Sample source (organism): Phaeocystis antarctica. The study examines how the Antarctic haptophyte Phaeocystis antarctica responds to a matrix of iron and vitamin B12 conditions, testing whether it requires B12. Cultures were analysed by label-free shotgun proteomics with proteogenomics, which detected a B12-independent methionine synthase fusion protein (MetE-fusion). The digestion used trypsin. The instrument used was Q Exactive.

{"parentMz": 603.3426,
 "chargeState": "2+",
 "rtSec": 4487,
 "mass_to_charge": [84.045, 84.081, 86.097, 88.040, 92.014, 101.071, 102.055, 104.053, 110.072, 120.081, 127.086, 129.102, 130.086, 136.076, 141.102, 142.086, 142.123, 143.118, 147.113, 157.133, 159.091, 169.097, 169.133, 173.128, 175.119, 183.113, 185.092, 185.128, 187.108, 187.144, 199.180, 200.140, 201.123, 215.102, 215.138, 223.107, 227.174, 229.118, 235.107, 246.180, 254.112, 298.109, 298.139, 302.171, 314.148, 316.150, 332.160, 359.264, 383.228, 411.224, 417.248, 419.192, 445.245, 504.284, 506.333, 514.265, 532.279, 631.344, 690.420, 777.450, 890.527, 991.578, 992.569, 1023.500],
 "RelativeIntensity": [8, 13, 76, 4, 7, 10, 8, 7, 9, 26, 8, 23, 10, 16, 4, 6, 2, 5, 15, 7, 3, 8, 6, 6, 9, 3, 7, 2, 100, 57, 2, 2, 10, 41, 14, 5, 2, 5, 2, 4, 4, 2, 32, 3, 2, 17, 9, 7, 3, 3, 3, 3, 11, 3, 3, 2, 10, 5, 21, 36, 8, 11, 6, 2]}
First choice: DVTISPSFLVK (confidence 99%)
Formula: C56H92N12O17 | Intensity explained: 76% | Backbone bonds with an ion: 8 of 10 | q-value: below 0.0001 | Protein match: Uncharacterized protein (PANT1444_LOCUS14350, A0A7S0EX36) | Residues: 152-162 | Precursor neutral mass: 1204.671 Da | Order taken from the database: D1-V2, P6-S7
Ions assigned: y1+ = 147.113, y2+ = 246.180, y3+ = 359.264, y4+ = 506.333, y6+ = 690.420, y7+ = 777.450, y8+ = 890.527, y9+ = 991.578, b2+ = 215.102, b3+ = 316.150, y1-H2O+ = 129.102, y1-NH3+ = 130.086, b3-H2O+ = 298.139, b4-H2O+ = 411.224, a1+ = 88.040, a2+ = 187.108, int VT-CO = 173.128, int VT-H2O = 183.113, int SP = 185.092, int TI-CO = 187.144, int VT = 201.123, int TI = 215.138, int SF = 235.107, int TIS = 302.171, int PSF-H2O = 314.148, int PSF = 332.160, int SPSF = 419.192, int PSFL = 445.245, imm. K-NH3 = 84.081, imm. L/I = 86.097, imm. F = 120.081